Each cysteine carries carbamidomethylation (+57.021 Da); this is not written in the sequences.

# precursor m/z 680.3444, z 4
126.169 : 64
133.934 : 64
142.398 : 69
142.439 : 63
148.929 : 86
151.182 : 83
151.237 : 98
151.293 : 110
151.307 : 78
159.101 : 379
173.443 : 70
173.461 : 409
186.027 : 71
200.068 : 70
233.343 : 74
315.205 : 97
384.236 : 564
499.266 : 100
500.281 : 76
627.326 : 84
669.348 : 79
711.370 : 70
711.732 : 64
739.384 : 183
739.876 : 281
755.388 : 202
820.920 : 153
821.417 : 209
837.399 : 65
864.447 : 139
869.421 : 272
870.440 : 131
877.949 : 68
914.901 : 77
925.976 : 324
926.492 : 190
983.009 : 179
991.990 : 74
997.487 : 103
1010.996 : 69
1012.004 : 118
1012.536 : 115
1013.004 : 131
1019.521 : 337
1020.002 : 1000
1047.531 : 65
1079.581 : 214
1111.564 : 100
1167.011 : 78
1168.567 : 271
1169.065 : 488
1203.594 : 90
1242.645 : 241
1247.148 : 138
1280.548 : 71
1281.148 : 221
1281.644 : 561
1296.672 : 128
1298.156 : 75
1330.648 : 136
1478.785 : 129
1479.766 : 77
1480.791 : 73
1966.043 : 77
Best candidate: (pyro)-QVRDQQNLPYGVTPASPSGHSQGRR (near certain)
Elemental formula: C114H180N40O38 | Error: +3.8 ppm | Cleavages seen: 13 of 24 | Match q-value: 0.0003 | Source protein: Serine/threonine-protein kinase MARK2 (Mark2, Q05512) | Location: 601-625 | Precursor neutral mass: 2717.348 Da
Explained peaks:
126.169 : 64 = ?
133.934 : 64 = ?
142.398 : 69 = ?
142.439 : 63 = ?
148.929 : 86 = ?
151.182 : 83 = ?
151.237 : 98 = ?
151.293 : 110 = ?
151.307 : 78 = ?
159.101 : 379 = z1
173.443 : 70 = ?
173.461 : 409 = ?
186.027 : 71 = ?
200.068 : 70 = ?
233.343 : 74 = ?
315.205 : 97 = z2
384.236 : 564 = c3
499.266 : 100 = c4
500.281 : 76 = z4
627.326 : 84 = c5
669.348 : 79 = ?
711.370 : 70 = ?
711.732 : 64 = ?
739.384 : 183 = z15^2
739.876 : 281 = ?
755.388 : 202 = c6
820.920 : 153 = z16^2
821.417 : 209 = z16^2 isotope
837.399 : 65 = ?
864.447 : 139 = z24^3
869.421 : 272 = c7
870.440 : 131 = ?
877.949 : 68 = c16^2
914.901 : 77 = ?
925.976 : 324 = z18^2
926.492 : 190 = c17^2
983.009 : 179 = z19^2
991.990 : 74 = ?
997.487 : 103 = ?
1010.996 : 69 = ?
1012.004 : 118 = ?
1012.536 : 115 = ?
1013.004 : 131 = ?
1019.521 : 337 = ?
1020.002 : 1000 = ?
1047.531 : 65 = ?
1079.581 : 214 = c9
1111.564 : 100 = ?
1167.011 : 78 = ?
1168.567 : 271 = z22^2
1169.065 : 488 = z22^2 isotope
1203.594 : 90 = ?
1242.645 : 241 = c10
1247.148 : 138 = ?
1280.548 : 71 = ?
1281.148 : 221 = c24^2
1281.644 : 561 = c24^2 isotope
1296.672 : 128 = ?
1298.156 : 75 = ?
1330.648 : 136 = ?
1478.785 : 129 = ?
1479.766 : 77 = ?
1480.791 : 73 = ?
1966.043 : 77 = ?

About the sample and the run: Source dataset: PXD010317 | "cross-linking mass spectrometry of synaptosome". Organism(s): Mus musculus. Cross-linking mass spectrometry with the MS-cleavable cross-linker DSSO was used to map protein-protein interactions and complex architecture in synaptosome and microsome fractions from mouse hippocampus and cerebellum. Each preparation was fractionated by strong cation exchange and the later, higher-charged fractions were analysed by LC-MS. The sample: run type: fraction series; strain: C57BL/6; material: cerebellum; extract: synaptosome fraction; treatment: DSSO cross-linking; fraction: SCX fraction 19. Proteolytic enzyme: trypsin. Fragment spectra were generated by ETD and measured on LTQ Orbitrap Elite.